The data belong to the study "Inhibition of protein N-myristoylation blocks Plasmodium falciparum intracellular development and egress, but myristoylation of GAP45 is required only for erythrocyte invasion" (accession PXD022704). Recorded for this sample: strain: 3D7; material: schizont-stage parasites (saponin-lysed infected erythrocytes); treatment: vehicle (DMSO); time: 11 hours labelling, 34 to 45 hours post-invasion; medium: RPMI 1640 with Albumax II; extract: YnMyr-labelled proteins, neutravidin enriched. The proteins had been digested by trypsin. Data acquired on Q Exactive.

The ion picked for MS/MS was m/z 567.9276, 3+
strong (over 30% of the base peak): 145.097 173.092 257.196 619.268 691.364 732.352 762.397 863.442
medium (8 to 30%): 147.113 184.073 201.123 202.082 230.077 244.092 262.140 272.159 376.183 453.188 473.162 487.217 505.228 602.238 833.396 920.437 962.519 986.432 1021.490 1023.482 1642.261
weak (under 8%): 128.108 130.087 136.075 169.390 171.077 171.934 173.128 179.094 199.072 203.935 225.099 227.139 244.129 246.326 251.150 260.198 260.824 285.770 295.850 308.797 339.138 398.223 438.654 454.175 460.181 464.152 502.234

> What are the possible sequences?
1. NDNSHITSTLNENDK, probability 99%

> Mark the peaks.
| m/z | ion |
|---|---|
| 130.087 | y1-NH3 |
| 147.113 | y1 |
| 202.082 | a2 |
| 230.077 | b2 |
| 244.129 | y2-H2O |
| 262.140 | y2 |
| 376.183 | y3 |
| 473.162 | int. NEND |
| 487.217 | y4-H2O |
| 502.234 | y9-H2O²⁺ |
| 505.228 | y4 |
| 602.238 | y5-NH3 |
| 619.268 | y5 |
| 732.352 | y6 |
| 833.396 | y7 |
| 920.437 | y8 |
| 1021.490 | y9 |

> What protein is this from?
P-type Ca(2+) transporter (PF3D7_0106300, Q76NN8), residues 594 to 608.

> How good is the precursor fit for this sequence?
The theoretical m/z is 567.9273, which gives an error of +0.5 ppm.

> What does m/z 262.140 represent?
It is y2 at m/z 262.140: the last 2 residues (DK), charge 1+.